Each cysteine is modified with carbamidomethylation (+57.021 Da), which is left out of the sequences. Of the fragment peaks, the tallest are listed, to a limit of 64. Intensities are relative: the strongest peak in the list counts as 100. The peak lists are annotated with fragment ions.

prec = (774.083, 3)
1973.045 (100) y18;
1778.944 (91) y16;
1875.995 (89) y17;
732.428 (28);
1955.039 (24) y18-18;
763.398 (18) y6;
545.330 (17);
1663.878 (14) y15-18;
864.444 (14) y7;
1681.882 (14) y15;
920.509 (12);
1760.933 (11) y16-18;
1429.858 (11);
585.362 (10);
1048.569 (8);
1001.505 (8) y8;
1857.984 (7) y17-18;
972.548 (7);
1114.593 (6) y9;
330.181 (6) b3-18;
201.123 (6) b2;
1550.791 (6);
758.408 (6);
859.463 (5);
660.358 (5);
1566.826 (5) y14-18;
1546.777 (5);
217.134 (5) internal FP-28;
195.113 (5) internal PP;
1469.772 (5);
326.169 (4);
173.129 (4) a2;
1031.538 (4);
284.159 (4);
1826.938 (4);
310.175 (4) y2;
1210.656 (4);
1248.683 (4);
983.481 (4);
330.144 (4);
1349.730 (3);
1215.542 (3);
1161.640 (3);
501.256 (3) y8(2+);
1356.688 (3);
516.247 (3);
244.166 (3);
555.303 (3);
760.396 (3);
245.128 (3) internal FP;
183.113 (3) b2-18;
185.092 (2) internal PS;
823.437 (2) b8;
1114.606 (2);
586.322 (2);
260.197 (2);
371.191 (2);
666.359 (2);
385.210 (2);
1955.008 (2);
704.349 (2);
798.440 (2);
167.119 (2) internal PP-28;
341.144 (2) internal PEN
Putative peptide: LSFPPPPSNGLVLHTPENLYK (0.99)
PTMs: none | Chemical formula: C109H166N26O30 | Bonds covered: 11 of 20

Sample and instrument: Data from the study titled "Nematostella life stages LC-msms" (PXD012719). The sample originates from Nematostella vectensis. Protein digestion was performed with trypsin. The instrument was Q Exactive. Fragment m/z values are singly charged equivalents where a charge could be assigned, and as recorded otherwise.